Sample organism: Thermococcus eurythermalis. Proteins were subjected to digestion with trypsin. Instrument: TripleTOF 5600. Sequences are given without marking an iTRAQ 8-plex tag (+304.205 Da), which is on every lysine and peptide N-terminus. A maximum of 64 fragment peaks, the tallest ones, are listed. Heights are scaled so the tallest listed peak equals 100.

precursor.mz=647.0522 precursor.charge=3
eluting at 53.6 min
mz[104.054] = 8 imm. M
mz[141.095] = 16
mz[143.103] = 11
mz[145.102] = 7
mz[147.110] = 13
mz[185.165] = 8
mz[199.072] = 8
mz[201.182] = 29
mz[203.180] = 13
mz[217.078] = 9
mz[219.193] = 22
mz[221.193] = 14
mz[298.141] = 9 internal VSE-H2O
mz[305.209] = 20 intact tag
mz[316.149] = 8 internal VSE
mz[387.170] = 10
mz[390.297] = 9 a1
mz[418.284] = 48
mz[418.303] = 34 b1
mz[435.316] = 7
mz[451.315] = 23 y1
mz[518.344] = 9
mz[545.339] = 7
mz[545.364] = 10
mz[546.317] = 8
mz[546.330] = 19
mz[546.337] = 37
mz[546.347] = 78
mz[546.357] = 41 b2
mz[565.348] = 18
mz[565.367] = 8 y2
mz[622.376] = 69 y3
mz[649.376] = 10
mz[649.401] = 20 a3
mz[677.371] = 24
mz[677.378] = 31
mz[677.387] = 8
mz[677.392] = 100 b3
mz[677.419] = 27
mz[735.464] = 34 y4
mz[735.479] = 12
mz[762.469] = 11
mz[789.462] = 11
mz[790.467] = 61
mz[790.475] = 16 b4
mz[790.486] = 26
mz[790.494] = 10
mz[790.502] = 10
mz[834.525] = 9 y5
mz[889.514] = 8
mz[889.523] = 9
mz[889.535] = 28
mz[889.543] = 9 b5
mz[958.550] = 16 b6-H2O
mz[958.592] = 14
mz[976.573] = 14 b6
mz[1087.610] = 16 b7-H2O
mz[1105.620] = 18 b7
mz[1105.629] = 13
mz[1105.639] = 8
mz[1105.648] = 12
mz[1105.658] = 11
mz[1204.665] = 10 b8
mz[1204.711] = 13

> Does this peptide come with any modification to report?
None.

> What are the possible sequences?
LQMIVSEVIGNK
How sure: almost certain, 99%

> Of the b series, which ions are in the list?
b1, b2, b3, b4, b5, b6, b7 and b8.

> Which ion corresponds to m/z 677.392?
The signal at m/z 677.392 corresponds to b3, namely the first 3 residues (LQM), charge 1+.